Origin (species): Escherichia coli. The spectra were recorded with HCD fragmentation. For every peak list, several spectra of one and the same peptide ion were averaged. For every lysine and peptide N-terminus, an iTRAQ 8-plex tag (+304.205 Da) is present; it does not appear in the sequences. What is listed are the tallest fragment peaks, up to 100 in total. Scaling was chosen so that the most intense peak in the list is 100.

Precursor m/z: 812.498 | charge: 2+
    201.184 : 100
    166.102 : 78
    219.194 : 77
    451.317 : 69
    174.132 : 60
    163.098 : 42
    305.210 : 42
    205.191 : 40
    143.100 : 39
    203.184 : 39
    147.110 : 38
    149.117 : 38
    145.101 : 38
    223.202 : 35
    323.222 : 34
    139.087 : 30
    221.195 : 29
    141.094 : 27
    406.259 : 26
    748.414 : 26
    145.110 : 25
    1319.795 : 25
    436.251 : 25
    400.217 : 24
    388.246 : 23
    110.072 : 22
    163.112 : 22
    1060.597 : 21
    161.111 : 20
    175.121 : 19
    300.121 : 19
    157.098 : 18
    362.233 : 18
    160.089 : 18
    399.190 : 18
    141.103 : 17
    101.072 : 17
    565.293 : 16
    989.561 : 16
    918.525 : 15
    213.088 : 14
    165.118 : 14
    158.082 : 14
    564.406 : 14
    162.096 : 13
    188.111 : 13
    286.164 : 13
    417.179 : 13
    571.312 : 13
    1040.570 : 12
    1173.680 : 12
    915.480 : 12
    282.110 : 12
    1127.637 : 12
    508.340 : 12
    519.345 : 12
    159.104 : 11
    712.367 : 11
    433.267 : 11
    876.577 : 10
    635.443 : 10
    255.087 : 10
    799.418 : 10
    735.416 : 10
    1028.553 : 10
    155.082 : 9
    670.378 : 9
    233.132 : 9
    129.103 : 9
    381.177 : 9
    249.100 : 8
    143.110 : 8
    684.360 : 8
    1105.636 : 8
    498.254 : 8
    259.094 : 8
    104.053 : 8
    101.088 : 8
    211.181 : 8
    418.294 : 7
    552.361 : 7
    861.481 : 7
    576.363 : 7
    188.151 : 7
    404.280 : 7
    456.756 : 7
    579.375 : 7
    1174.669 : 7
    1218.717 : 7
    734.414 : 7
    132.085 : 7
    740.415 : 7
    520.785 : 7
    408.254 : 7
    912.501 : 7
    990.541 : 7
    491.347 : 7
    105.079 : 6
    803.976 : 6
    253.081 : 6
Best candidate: TLGGDLGAAIK
Confidence: 0.90
Molecular formula: C58[13C]14H126N18[15N]2O21 | Theoretical neutral mass: 1622.9817 Da | Cleavages seen: 9 of 10 | Protein match: Sec-independent protein translocase protein TatE (tatE, P0A843) | Protein's organism: Escherichia coli
Peak labels: y1 = 451.317 | y2 = 564.406 | y3 = 635.443 | y6 = 876.577 | y9 = 1105.636 | y10 = 1218.717 | b1 = 406.259 | b2 = 519.345 | b3 = 576.363 | b5 = 748.414 | b6 = 861.481 | b7 = 918.525 | b8 = 989.561 | b9 = 1060.597 | b10 = 1173.680 | a2 = 491.347 | precursor-NH3 2+ = 803.976 | whole tag = 305.210 | b10 isotope = 1174.669